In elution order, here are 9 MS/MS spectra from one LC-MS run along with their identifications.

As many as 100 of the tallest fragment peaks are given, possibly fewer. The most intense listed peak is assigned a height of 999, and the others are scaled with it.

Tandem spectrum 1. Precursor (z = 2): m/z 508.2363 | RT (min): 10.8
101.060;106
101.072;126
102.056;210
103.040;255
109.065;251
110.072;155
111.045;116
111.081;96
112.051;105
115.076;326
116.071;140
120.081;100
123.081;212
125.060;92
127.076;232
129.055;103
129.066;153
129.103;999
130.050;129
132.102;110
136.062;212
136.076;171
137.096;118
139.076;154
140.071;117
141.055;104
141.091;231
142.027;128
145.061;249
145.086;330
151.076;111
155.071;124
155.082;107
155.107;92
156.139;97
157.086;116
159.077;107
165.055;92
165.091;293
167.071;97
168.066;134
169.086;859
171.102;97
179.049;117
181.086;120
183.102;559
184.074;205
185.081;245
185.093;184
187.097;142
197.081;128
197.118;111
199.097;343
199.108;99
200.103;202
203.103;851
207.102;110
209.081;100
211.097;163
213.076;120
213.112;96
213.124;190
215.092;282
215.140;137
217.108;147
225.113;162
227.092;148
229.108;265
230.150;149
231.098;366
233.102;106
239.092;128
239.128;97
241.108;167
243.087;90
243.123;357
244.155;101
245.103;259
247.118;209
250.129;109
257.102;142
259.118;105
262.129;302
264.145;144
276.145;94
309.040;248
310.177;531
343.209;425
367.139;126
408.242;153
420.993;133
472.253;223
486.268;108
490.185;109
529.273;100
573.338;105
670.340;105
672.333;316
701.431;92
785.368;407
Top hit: TEDGTTTKY
Conf.: 90%
Competing matches: none close
Elemental formula: C42H66N10O19
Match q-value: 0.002
Neutral mass: 1014.458 Da
Labelled peaks: immonium E (102.056), immonium Y (136.076), a2 (203.103), b2 (231.098), y2 (310.177), y6 (670.340), y7 (785.368)

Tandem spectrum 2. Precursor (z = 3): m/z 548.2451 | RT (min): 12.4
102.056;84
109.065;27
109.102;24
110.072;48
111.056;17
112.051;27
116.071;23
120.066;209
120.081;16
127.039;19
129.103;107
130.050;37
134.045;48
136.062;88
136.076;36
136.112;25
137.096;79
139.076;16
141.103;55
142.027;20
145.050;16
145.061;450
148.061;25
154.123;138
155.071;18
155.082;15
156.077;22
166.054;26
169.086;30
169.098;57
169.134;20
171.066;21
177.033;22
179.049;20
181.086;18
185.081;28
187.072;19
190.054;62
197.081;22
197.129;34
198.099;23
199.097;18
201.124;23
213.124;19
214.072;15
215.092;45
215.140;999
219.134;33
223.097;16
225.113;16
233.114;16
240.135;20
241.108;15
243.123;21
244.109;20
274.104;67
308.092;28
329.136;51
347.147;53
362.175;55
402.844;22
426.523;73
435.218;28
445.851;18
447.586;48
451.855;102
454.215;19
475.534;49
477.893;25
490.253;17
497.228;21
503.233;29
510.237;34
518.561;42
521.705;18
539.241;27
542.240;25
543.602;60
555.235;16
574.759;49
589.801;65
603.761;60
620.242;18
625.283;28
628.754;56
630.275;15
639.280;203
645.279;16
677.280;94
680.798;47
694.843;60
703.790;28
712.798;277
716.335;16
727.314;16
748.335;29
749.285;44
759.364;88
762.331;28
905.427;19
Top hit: APVDNRDHNEEM(+15.99)VT
Conf.: 99%
Competing matches: none close
Elemental formula: C65H103N21O27S
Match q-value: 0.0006
Neutral mass: 1641.713 Da
Labelled peaks: y1-18 (102.056), immonium H (110.072), y1 (120.066), a2 (141.103), b2 (169.098), y2-18 (201.124), y2 (219.134), b9^2 (510.237), prec-18^3 (542.240), b10^2 (574.759), b11-18^2 (630.275), b11^2 (639.280), b12-18^2 (703.790), b12^2 (712.798), b13^2 (762.331), b8 (905.427)

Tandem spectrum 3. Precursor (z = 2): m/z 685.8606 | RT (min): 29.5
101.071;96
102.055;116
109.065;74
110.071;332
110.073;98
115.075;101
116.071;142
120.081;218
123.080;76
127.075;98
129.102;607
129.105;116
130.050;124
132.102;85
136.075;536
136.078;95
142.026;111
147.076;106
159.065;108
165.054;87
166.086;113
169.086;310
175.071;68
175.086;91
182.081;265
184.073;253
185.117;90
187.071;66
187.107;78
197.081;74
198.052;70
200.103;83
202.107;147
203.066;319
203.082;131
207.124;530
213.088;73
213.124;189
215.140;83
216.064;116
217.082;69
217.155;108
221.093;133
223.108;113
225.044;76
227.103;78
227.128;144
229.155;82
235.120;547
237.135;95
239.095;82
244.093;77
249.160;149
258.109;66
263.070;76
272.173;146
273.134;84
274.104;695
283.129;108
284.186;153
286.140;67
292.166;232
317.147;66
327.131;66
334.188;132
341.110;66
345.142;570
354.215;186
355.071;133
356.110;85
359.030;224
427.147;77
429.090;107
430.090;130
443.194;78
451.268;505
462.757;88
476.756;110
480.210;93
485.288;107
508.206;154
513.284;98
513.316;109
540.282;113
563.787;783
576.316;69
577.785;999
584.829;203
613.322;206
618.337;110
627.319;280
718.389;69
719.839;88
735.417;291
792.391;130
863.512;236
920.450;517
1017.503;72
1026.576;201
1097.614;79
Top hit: SDAAYKGVQPHVV
Conf.: 99%
Competing matches: none close
Elemental formula: C61H95N17O19
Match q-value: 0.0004
Neutral mass: 1369.707 Da
Labelled peaks: immonium Q (101.071), immonium H (110.071), immonium Y (136.075), a2 (175.071), b2 (203.066), y2 (217.155), DAA internal (258.109), b3 (274.104), a4 (317.147), b4-18 (327.131), PHV internal (334.188), b4 (345.142), y3 (354.215), y4 (451.268), a5 (480.210), b5 (508.206), y11-17^2 (576.316), b11^2 (577.785), y11^2 (584.829), b12^2 (627.319), y7-17 (718.389), y7 (735.417), b8 (792.391), y8 (863.512), b9 (920.450), b10 (1017.503), y9 (1026.576), y10 (1097.614)

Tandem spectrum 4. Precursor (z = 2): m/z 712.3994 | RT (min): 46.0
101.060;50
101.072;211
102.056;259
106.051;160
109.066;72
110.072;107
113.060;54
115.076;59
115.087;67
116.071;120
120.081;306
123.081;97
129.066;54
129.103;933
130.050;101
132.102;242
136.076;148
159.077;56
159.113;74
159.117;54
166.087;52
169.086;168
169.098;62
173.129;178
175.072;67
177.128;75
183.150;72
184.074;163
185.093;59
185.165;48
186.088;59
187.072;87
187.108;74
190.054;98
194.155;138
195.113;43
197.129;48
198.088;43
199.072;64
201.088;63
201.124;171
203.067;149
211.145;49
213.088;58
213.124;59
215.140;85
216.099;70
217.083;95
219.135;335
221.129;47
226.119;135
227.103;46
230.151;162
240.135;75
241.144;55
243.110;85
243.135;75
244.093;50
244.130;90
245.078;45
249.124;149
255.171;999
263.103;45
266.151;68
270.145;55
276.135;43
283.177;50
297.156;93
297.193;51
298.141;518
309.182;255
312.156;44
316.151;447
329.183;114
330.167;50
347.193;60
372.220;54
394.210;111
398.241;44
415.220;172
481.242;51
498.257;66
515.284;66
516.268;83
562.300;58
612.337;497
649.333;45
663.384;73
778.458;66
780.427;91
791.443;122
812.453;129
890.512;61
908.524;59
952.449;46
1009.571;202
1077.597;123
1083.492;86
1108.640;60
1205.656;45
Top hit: DSLVTKPAPPAQSL
Conf.: 99%
Competing matches: none close
Elemental formula: C63H106N16O21
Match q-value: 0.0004
Neutral mass: 1422.784 Da
Labelled peaks: immonium Q (101.072), y1 (132.102), a2 (175.072), y2-18 (201.124), b2 (203.067), y2 (219.135), PAP internal (266.151), PAQ internal (297.156), KPA internal (297.193), b3-18 (298.141), b3 (316.151), y3-18 (329.183), y3-17 (330.167), y3 (347.193), PPAQ internal (394.210), TKPA internal (398.241), b4 (415.220), PPAQS internal (481.242), b5-18 (498.257), y5 (515.284), b5 (516.268), PAPPAQ internal (562.300), y6 (612.337), y8 (780.427), b8 (812.453), y9-18 (890.512), y9 (908.524), y10 (1009.571), b11 (1077.597), y11 (1108.640), b12 (1205.656)

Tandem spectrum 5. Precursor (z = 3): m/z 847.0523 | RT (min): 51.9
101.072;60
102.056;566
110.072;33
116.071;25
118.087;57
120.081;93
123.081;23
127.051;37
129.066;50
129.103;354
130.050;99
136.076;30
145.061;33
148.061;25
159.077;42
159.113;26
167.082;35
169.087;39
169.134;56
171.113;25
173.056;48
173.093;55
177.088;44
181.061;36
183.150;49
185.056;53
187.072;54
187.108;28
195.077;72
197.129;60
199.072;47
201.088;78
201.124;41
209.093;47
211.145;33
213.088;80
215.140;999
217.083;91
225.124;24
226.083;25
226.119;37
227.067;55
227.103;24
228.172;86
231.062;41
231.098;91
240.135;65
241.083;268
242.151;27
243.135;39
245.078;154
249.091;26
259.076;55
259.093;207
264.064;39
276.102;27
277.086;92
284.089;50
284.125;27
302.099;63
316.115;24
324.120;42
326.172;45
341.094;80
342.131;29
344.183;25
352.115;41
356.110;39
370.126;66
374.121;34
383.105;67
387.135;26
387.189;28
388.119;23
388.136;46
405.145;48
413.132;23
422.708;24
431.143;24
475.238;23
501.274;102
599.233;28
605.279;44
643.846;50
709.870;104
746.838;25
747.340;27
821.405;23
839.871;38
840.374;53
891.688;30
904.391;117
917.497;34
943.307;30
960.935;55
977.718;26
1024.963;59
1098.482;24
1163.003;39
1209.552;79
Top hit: IGSHAAFHQMEPADGEELQM(+15.99)EPV
Conf.: 99%
Competing matches: none close
Elemental formula: C108H163N29O38S2
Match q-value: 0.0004
Neutral mass: 2538.135 Da
Labelled peaks: immonium Q (101.072), immonium E (102.056), immonium H (110.072), y1 (118.087), immonium F (120.081), b2 (171.113), y2-18 (197.129), y2 (215.140), b3-18 (240.135), DGE-18 internal (284.089), PAD internal (284.125), DGE internal (302.099), GEE internal (316.115), y3-18 (326.172), y3 (344.183), QM(+15.99)E-18 internal (387.135), QM(+15.99)E internal (405.145), DGEE internal (431.143), b9^2 (475.238), PADGEE internal (599.233), b11^2 (605.279), b14^2 (746.838), b14^2 iso1 (747.340), b8 (821.405), b16^2 (839.871), b16^2 iso1 (840.374), b17^2 (904.391), b18^2 (960.935), b19^2 (1024.963), b20^2 (1098.482), b21^2 (1163.003), b11 (1209.552)

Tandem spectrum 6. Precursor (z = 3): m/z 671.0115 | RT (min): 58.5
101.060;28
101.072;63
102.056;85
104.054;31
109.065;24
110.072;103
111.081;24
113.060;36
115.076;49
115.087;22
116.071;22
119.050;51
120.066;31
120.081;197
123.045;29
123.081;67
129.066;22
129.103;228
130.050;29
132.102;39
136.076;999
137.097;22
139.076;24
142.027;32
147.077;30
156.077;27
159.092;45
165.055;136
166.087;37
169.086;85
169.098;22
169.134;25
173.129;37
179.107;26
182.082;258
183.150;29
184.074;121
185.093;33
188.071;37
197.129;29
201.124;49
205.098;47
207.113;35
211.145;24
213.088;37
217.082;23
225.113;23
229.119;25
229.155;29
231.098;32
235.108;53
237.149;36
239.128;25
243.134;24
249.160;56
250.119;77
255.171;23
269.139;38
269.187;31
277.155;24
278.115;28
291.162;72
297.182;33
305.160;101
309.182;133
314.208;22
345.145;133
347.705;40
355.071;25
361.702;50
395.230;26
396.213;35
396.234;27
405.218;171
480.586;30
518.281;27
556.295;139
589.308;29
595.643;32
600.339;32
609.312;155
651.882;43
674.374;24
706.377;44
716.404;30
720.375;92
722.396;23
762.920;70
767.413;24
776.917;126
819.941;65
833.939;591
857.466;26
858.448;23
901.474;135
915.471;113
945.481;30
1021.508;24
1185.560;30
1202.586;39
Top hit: SDRLHISPDRVYINYY
Conf.: 99%
Competing matches: none close
Elemental formula: C91H135N25O27
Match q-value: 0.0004
Neutral mass: 2010.013 Da
Labelled peaks: immonium H (110.072), immonium Y (136.076), IS-28 internal (173.129), y1 (182.082), SP internal (185.093), IS internal (201.124), PD internal (213.088), YI-28 internal (249.160), NY-28 internal (250.119), YI internal (277.155), NY internal (278.115), b5^2 (305.160), y2 (345.145), b6^2 (361.702), b7-18^2 (396.213), b7^2 (405.218), b10^2 (589.308), b5 (609.312), b12^2 (720.375), b6 (722.396), b13^2 (776.917), b14^2 (833.939), b15^2 (915.471), b9 (1021.508), y9-17 (1185.560), y9 (1202.586)

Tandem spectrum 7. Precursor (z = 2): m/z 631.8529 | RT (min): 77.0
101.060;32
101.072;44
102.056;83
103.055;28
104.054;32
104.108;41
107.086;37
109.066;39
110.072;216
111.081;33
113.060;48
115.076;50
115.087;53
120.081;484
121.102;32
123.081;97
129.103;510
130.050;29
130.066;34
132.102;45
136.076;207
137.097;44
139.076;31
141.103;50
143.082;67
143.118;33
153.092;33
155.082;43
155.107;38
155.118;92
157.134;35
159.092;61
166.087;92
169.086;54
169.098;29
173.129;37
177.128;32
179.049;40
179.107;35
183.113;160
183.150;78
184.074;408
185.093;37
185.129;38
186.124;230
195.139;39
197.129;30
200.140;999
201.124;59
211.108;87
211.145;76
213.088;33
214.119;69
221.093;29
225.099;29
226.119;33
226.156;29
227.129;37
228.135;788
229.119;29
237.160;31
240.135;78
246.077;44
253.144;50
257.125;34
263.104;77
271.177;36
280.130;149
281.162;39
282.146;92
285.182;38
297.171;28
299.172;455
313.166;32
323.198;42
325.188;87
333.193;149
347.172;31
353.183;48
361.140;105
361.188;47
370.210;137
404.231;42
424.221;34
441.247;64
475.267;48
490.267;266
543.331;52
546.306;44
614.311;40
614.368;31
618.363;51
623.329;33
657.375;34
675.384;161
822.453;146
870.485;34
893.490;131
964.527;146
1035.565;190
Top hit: NLAAAFGKPINF
Conf.: 99%
Competing matches: none close
Elemental formula: C60H91N15O15
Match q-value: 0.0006
Neutral mass: 1261.691 Da
Labelled peaks: AA-28 internal (115.087), immonium F (120.081), AA internal (143.082), LA-28 internal (157.134), y1 (166.087), PI-28 internal (183.150), LA internal (185.129), GK internal (186.124), a2 (200.140), b2-17 (211.108), PI internal (211.145), AAA internal (214.119), KP internal (226.156), b2 (228.135), y2-17 (263.104), a3 (271.177), y2 (280.130), b3-18 (281.162), b3-17 (282.146), b3 (299.172), PIN internal (325.188), FGK internal (333.193), AAFG internal (347.172), b4-17 (353.183), AAAF internal (361.188), b4 (370.210), AFGK internal (404.231), b5-17 (424.221), b5 (441.247), y4 (490.267), y5 (618.363), y6 (675.384), y7 (822.453), b9 (870.485), y8 (893.490), y9 (964.527), y10 (1035.565)

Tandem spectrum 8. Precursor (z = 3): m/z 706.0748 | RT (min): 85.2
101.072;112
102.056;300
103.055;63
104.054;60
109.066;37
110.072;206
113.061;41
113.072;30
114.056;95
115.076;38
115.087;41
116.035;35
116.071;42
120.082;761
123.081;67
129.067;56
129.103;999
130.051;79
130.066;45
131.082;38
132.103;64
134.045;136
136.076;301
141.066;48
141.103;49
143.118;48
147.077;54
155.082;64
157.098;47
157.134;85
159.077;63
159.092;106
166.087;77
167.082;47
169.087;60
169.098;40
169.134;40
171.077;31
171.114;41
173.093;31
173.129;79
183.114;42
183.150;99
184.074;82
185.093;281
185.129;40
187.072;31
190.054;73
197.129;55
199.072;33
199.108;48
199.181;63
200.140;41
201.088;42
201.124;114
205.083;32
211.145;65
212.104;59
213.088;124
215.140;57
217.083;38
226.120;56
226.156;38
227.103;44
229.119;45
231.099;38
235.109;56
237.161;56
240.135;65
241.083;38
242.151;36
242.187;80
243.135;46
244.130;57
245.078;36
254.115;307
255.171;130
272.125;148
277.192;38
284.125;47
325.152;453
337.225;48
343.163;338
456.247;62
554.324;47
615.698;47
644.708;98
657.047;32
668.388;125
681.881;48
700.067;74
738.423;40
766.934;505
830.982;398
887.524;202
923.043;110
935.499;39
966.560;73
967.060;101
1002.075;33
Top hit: (+42.01)-AASAIKGLSALRSSTGRPIAF
Conf.: 99%
Competing matches: none close
Elemental formula: C93H158N28O28
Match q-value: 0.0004
Neutral mass: 2115.203 Da
Labelled peaks: b1 (114.056), immonium F (120.082), AS-28 internal (131.082), AS-18 internal (141.066), GL-28 internal (143.118), a2 (157.098), AI-28 internal (157.134), AS internal (159.077), y1 (166.087), b2-18 (167.082), GL internal (171.114), LS-28 internal (173.129), LS-18 internal (183.114), PI-28 internal (183.150), b2 (185.093), AI internal (185.129), LS internal (201.124), PI internal (211.145), IK internal (242.187), a3 (244.130), b3-18 (254.115), b3 (272.125), b4-18 (325.152), b4 (343.163), b5 (456.247), y18^3 (615.698), y19^3 (644.708), y20^3 (668.388), y13^2 (681.881), prec-18^3 (700.067), y14^2 (738.423), y15^2 (766.934), y16^2 (830.982), y17^2 (887.524), y18^2 (923.043), y9 (935.499), y19^2 (966.560), b20-18^2 (967.060), y20^2 (1002.075)

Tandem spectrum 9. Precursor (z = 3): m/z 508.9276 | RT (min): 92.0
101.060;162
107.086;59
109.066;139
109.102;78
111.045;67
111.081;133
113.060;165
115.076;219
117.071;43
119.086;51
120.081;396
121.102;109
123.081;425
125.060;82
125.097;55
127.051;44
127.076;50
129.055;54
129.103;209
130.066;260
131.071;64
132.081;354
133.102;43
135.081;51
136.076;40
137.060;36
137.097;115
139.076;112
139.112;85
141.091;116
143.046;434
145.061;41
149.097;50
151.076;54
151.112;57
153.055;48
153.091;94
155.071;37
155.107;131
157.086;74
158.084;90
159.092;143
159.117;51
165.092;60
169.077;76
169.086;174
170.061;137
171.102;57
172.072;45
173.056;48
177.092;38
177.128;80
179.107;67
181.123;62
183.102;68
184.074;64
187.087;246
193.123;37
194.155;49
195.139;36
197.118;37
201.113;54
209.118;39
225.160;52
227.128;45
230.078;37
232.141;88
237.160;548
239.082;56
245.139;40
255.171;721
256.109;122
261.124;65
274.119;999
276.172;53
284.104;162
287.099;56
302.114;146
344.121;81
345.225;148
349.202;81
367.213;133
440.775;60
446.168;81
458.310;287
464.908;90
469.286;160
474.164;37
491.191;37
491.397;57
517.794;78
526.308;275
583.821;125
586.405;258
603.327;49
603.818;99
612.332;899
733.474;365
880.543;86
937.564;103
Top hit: DWGDNGFFKILRG
Conf.: 99%
Competing matches: none close
Elemental formula: C71H101N19O19
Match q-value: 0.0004
Neutral mass: 1523.761 Da
Labelled peaks: immonium F (120.081), immonium W (159.092), y2 (232.141), a2 (274.119), b2-18 (284.104), GDN internal (287.099), b2 (302.114), GDNG internal (344.121), y3 (345.225), y7^2 (440.775), a4 (446.168), y4 (458.310), y8^2 (469.286), b4 (474.164), y9-17^2 (517.794), y9^2 (526.308), y10^2 (583.821), y5 (586.405), y11-18^2 (603.327), y11-17^2 (603.818), y11^2 (612.332), y6 (733.474), y7 (880.543), y8 (937.564)

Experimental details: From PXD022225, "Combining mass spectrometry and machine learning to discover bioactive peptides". Organism of origin: Mus musculus. Recorded for this sample: material: brain; strain: C57BL/KS; genotype: Lepr db/+; health: lean control; time: age 15 weeks. The experiment did not involve protease digestion of the sample. Which fragmentation method? HCD.